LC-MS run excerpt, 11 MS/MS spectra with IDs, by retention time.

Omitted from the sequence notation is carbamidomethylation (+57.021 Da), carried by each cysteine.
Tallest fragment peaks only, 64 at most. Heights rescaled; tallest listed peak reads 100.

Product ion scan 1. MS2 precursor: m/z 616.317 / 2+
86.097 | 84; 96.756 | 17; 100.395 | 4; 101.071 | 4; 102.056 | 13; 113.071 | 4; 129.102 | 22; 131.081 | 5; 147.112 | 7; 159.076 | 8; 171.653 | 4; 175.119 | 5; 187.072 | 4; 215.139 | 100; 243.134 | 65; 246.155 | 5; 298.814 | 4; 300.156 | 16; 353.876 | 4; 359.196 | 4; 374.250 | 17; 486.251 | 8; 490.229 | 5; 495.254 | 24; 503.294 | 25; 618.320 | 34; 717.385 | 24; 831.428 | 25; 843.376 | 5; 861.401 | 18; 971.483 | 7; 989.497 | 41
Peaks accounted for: 86.097 [immonium L/I], 102.056 [immonium E], 129.102 [y1-H2O], 131.081 [int. GT-CO], 147.112 [y1], 159.076 [int. GT], 187.072 [int. EG], 215.139 [a2], 243.134 [b2], 300.156 [b3], 359.196 [y6++], 374.250 [y3], 486.251 [y9-H2O++], 495.254 [y9++], 503.294 [y4], 618.320 [y5], 717.385 [y6], 831.428 [y7], 971.483 [y9-H2O], 989.497 [y9]
Best candidate: LEGTNVDEARK
Match probability: 99%
Next best: none
Mods: none
Formula: C50H86N16O20
Calculated monoisotopic mass: 1230.6204 Da
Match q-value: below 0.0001
Precursor neutral mass: 1230.619 Da

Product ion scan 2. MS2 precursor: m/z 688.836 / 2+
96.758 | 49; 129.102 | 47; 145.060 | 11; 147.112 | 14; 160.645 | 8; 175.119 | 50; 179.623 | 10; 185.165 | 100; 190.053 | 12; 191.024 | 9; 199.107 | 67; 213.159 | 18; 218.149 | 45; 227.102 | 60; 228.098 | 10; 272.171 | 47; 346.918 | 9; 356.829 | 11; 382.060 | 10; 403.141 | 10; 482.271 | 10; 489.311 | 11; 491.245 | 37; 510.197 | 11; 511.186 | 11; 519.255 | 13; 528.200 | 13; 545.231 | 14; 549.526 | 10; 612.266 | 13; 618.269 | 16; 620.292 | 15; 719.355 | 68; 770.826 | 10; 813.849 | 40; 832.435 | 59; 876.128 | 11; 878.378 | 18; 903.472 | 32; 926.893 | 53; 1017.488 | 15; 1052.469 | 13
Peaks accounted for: 129.102 [y1-H2O], 145.060 [b2], 147.112 [y1], 218.149 [y2], 228.098 [b3-H2O], 491.245 [y5], 528.200 [b6-NH3], 545.231 [b6], 620.292 [y6], 719.355 [y7], 832.435 [y8], 903.472 [y9]
Best candidate: SGTNNAIVESADAK
Match probability: 99%
Next best: none
Mods: none
Formula: C55H93N17O24
Calculated monoisotopic mass: 1375.6579 Da
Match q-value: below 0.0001
Precursor neutral mass: 1375.657 Da

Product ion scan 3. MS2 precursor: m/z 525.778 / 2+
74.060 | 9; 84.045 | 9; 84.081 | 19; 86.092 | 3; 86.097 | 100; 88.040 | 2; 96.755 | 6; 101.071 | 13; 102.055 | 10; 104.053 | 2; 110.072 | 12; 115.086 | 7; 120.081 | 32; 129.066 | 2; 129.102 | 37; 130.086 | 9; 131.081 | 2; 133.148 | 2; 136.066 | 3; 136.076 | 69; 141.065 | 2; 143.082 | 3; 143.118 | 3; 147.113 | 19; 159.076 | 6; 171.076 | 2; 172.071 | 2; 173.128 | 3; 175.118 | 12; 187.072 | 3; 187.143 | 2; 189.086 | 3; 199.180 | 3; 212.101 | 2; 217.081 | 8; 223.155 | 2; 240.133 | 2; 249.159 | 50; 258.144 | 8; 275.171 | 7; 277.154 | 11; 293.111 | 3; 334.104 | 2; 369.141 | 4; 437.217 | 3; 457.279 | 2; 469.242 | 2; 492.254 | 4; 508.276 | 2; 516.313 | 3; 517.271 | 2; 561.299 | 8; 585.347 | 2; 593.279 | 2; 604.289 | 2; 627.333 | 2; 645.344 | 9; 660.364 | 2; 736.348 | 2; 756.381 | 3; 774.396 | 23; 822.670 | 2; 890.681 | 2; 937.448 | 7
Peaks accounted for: 84.045 [immonium E-H2O], 84.081 [immonium K-NH3], 86.097 [immonium L/I], 101.071 [immonium Q], 102.055 [immonium E], 129.102 [y1-H2O], 130.086 [y1-NH3], 136.076 [immonium Y], 147.113 [y1], 249.159 [a2], 258.144 [y2-NH3], 275.171 [y2], 277.154 [b2], 293.111 [int. YE], 516.313 [y4], 756.381 [y6-H2O], 774.396 [y6]
Best candidate: LYEEQLQK
Match probability: 99%
Next best: none
Mods: none
Formula: C47H75N11O16
Calculated monoisotopic mass: 1049.5393 Da
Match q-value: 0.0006
Precursor neutral mass: 1049.541 Da

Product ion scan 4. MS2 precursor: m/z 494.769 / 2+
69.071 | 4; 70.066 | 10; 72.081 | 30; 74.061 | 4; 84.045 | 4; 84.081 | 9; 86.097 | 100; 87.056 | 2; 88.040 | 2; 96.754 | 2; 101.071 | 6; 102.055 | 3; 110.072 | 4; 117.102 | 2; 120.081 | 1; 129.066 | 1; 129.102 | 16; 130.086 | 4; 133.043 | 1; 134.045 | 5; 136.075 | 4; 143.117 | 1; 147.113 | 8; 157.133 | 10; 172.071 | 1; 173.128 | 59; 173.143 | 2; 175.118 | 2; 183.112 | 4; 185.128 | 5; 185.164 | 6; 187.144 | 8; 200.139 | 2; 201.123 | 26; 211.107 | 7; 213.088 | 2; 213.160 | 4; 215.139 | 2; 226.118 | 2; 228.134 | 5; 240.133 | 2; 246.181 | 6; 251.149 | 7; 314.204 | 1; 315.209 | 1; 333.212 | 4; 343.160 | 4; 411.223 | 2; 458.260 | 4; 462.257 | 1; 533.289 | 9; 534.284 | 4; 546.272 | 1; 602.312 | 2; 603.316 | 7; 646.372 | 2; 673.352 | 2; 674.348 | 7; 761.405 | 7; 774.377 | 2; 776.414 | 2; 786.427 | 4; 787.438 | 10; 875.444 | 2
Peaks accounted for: 72.081 [immonium V], 84.045 [immonium E-H2O], 84.081 [immonium K-NH3], 86.097 [immonium L/I], 87.056 [immonium N], 88.040 [immonium D], 102.055 [immonium E], 129.102 [y1-H2O], 130.086 [y1-NH3], 147.113 [y1], 157.133 [int. LA-CO], 185.128 [int. LA], 200.139 [a2], 211.107 [b2-NH3], 228.134 [b2], 246.181 [y2], 333.212 [y3], 343.160 [b3], 462.257 [y4], 533.289 [y5], 646.372 [y6], 761.405 [y7], 875.444 [y8]
Best candidate: INDLAESVK
Match probability: 99%
Next best: none
Mods: none
Formula: C42H73N11O16
Calculated monoisotopic mass: 987.5237 Da
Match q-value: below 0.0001
Precursor neutral mass: 987.523 Da

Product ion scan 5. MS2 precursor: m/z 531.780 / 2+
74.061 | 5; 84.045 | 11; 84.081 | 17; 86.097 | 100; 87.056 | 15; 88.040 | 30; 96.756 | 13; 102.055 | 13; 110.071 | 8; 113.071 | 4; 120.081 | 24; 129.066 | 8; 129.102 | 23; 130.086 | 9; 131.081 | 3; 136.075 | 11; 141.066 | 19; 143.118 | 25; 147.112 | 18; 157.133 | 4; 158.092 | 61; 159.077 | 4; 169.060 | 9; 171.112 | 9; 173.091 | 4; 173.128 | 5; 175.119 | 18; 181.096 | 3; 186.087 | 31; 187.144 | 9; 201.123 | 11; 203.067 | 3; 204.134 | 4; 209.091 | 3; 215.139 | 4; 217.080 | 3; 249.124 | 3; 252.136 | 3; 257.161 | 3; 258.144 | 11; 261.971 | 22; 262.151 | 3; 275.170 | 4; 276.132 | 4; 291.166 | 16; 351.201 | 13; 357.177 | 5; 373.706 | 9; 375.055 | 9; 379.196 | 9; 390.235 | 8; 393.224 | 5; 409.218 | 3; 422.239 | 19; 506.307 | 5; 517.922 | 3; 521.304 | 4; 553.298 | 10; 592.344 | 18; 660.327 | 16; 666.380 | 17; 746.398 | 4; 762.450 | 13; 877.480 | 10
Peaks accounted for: 84.045 [immonium Q-NH3], 84.081 [immonium K-NH3], 86.097 [immonium L/I], 87.056 [a1], 88.040 [immonium D], 120.081 [immonium F], 129.102 [y1-H2O], 130.086 [y1-NH3], 143.118 [int. GI-CO], 147.112 [y1], 158.092 [a2], 169.060 [b2-NH3], 171.112 [int. GI], 186.087 [b2], 257.161 [y2-H2O], 258.144 [y2-NH3], 275.170 [y2], 276.132 [int. FQ], 357.177 [int. ADGI], 422.239 [y3], 521.304 [y4], 592.344 [y5], 762.450 [y7], 877.480 [y8]
Best candidate: NADGIAVFQK
Match probability: 99%
Next best: none
Mods: none
Formula: C47H75N13O15
Calculated monoisotopic mass: 1061.5506 Da
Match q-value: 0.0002
Precursor neutral mass: 1061.545 Da

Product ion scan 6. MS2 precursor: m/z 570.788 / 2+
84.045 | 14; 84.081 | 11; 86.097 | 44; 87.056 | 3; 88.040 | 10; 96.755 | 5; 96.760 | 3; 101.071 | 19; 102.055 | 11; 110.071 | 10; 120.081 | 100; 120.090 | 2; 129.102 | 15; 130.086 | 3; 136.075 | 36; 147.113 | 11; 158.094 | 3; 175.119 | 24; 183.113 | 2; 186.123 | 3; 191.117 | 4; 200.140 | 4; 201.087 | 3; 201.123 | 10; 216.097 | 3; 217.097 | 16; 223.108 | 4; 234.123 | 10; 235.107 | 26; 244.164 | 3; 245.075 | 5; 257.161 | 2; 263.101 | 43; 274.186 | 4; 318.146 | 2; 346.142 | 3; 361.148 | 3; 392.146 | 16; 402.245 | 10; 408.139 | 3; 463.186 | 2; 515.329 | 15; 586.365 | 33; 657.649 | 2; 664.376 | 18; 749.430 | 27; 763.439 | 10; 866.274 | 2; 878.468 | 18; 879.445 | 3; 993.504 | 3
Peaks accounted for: 84.045 [immonium E-H2O], 86.097 [immonium L/I], 88.040 [immonium D], 101.071 [immonium Q], 102.055 [immonium E], 120.081 [immonium F], 136.075 [immonium Y], 158.094 [y1-NH3], 175.119 [y1], 235.107 [a2], 245.075 [int. DE], 257.161 [y2-NH3], 263.101 [b2], 274.186 [y2], 392.146 [b3], 402.245 [y3], 408.139 [int. DEY], 515.329 [y4], 586.365 [y5], 749.430 [y6], 878.468 [y7], 993.504 [y8]
Best candidate: FDEYALQVR
Match probability: 99%
Next best: none
Mods: none
Formula: C52H77N13O16
Calculated monoisotopic mass: 1139.5611 Da
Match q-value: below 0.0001
Precursor neutral mass: 1139.561 Da

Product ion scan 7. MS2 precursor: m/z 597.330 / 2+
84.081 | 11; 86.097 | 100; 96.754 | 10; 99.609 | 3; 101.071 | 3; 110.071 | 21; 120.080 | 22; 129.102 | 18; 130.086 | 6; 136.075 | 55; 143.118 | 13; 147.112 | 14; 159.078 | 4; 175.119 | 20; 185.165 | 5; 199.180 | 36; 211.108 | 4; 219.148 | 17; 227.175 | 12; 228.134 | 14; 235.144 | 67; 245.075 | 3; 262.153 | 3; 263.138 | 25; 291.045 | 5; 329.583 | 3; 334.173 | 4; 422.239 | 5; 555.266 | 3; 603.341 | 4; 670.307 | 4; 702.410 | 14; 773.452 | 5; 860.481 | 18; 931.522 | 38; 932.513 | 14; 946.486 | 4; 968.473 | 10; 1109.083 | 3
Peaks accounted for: 86.097 [immonium L/I], 136.075 [immonium Y], 175.119 [y1], 235.144 [a2], 263.138 [b2], 334.173 [b3], 422.239 [y8-NH3++], 603.341 [y5], 702.410 [y6], 773.452 [y7], 860.481 [y8], 931.522 [y9]
Best candidate: YVASAVSELVR
Match probability: 99%
Next best: none
Mods: none
Formula: C53H88N14O17
Calculated monoisotopic mass: 1192.6452 Da
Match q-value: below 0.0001
Precursor neutral mass: 1192.645 Da

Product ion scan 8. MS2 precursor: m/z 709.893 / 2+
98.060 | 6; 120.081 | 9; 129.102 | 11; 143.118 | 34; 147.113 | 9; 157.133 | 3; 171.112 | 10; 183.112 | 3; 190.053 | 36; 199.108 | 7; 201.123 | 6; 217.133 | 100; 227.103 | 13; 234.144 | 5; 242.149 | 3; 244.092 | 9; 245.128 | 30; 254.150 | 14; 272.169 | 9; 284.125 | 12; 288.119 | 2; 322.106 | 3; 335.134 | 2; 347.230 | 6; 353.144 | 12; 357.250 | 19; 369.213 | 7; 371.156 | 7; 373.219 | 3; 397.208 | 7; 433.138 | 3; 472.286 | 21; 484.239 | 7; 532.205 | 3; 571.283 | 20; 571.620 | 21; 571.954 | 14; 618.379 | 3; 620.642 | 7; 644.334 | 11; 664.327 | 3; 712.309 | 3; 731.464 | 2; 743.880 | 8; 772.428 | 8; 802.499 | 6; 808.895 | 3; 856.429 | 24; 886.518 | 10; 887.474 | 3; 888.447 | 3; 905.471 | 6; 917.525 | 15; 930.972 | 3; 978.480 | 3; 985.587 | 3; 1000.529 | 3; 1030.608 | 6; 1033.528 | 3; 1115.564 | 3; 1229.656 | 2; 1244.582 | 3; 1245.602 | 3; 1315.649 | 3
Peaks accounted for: 129.102 [y1-H2O], 147.113 [y1], 234.144 [y2], 288.119 [b3], 347.230 [y3], 371.156 [b4-H2O], 484.239 [b5-H2O], 618.379 [y6], 731.464 [y7], 802.499 [y8], 917.525 [y9], 1030.608 [y10]
Best candidate: EGTTIDALSALLSK
Match probability: 90%
Next best: none
Mods: none
Formula: C61H107N15O23
Calculated monoisotopic mass: 1417.7664 Da
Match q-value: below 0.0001
Precursor neutral mass: 1417.771 Da
Further peaks fit a co-eluting peptide: AVPFPEGLAEDIDKGDVTPR (3+), giving 171.112 [b2], 272.169 [y2], 373.219 [y3], 472.286 [y4], 644.334 [y6], 772.428 [y7], 1115.564 [y10], 1315.649 [y12]

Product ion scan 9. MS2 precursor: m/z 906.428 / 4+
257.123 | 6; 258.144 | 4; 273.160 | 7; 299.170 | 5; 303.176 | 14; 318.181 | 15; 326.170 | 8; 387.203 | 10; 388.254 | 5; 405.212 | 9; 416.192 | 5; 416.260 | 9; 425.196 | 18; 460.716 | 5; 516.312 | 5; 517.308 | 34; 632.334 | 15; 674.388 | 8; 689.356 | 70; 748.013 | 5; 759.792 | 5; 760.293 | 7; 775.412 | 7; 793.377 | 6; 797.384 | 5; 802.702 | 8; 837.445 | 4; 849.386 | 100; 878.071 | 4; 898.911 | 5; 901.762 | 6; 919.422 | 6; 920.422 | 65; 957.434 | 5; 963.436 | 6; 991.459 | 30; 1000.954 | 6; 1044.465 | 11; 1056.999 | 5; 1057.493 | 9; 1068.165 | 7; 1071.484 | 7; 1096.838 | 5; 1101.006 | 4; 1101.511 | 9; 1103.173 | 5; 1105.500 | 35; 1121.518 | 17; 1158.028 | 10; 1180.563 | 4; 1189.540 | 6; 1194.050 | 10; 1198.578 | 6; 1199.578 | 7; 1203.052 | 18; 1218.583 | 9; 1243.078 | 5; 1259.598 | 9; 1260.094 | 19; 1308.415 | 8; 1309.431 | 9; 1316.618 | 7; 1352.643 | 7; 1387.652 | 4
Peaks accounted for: 257.123 [int. NAA], 258.144 [int. GLS], 299.170 [int. LNA], 303.176 [y2], 318.181 [b3], 387.203 [b4-H2O], 405.212 [b4], 416.192 [y7-H2O++], 416.260 [y3], 425.196 [y7++], 460.716 [y8++], 517.308 [y4], 632.334 [y5], 689.356 [y6], 748.013 [b22+++], 849.386 [y7], 878.071 [b25+++], 901.762 [b26+++], 920.422 [y8], 991.459 [y9], 1056.999 [b21++], 1057.493 [b21++ 13C], 1105.500 [y10], 1121.518 [b22++], 1194.050 [b23-H2O++], 1203.052 [b23++], 1218.583 [y11], 1259.598 [b24++], 1260.094 [b24++ 13C], 1316.618 [b25++], 1387.652 [b27++]
Best candidate: FGLSSGTADFTGHALGLHLDDEYLNAACGDTIQR
Match probability: 90%
Next best: none
Mods: only the fixed ones
Formula: C156H236N44O54S
Calculated monoisotopic mass: 3621.6794 Da
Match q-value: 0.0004
Precursor neutral mass: 3621.683 Da

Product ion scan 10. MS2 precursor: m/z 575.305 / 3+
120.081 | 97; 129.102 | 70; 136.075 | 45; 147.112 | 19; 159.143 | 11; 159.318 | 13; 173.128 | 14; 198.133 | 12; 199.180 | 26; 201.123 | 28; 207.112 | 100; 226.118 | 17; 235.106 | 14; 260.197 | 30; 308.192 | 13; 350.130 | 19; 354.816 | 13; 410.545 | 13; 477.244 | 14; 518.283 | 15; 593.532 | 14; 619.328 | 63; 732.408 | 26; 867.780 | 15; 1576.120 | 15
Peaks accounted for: 120.081 [immonium F], 129.102 [y1-H2O], 147.112 [y1], 173.128 [int. IS-CO], 201.123 [int. IS], 207.112 [a2], 235.106 [b2], 260.197 [y2], 350.130 [b3], 518.283 [y4], 619.328 [y5], 732.408 [y6]
Best candidate: SFDISLSEIITEELK
Match probability: 99%
Next best: none
Mods: none
Formula: C77H126N16O28
Calculated monoisotopic mass: 1722.8927 Da
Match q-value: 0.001
Precursor neutral mass: 1722.893 Da

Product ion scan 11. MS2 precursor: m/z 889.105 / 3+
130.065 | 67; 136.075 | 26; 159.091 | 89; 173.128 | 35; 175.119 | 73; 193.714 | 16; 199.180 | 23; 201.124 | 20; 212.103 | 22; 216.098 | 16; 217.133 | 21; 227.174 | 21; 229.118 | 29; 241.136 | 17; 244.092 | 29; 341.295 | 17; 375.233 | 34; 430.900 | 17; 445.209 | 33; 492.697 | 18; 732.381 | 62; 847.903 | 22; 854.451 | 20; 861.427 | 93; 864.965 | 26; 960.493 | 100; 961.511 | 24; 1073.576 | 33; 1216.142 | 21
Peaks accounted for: 159.091 [immonium W], 173.128 [int. SL-CO], 175.119 [y1], 201.124 [int. SL], 216.098 [int. NT], 229.118 [int. VE], 244.092 [int. QD], 375.233 [y3], 445.209 [int. PFAE], 732.381 [y6], 861.427 [y7], 960.493 [y8], 1073.576 [y9]
Best candidate: STPFAELQDNTTWTLVEDIESLR
Match probability: 90%
Next best: none
Mods: none
Formula: C117H181N29O42
Calculated monoisotopic mass: 2664.2919 Da
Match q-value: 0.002
Precursor neutral mass: 2664.293 Da

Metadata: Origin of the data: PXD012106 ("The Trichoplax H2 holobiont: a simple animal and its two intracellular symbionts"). Sample species: Trichoplax sp. H2. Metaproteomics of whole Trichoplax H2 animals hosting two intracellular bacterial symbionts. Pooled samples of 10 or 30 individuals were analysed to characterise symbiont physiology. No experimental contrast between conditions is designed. Experimental condition: material: whole animals. Proteins were subjected to digestion with trypsin. The instrument in this experiment was Q Exactive; ions were fragmented by HCD.